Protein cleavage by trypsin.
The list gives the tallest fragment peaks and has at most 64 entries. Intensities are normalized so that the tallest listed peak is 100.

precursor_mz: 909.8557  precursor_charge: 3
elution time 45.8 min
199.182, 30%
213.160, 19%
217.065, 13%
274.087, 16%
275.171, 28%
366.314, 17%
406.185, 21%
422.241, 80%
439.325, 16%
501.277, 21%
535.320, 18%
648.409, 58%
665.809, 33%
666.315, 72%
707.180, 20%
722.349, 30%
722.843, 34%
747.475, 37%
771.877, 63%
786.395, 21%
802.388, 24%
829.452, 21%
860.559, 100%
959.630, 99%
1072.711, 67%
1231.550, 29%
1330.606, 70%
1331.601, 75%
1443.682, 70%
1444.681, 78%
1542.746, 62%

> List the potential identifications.
[Acetyl]-MGGFTSVWHWVIVLLVIVLLFGAK
How sure: almost certain

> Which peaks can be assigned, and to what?
m/z 213.160: int VI
m/z 275.171: y3+
m/z 422.241: y4+
m/z 439.325: int IVLL
m/z 535.320: y5+
m/z 648.409: y6+
m/z 665.809: b11++
m/z 722.349: b12++
m/z 747.475: y7+
m/z 771.877: b13++
m/z 860.559: y8+
m/z 959.630: y9+
m/z 1072.711: y10+
m/z 1231.550: b10+
m/z 1330.606: b11+
m/z 1331.601: b11+ iso1
m/z 1443.682: b12+
m/z 1444.681: b12+ iso1
m/z 1542.746: b13+

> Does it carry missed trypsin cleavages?
Missed sites: 0.

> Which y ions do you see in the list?
y3, y4, y5, y6, y7, y8, y9 and y10.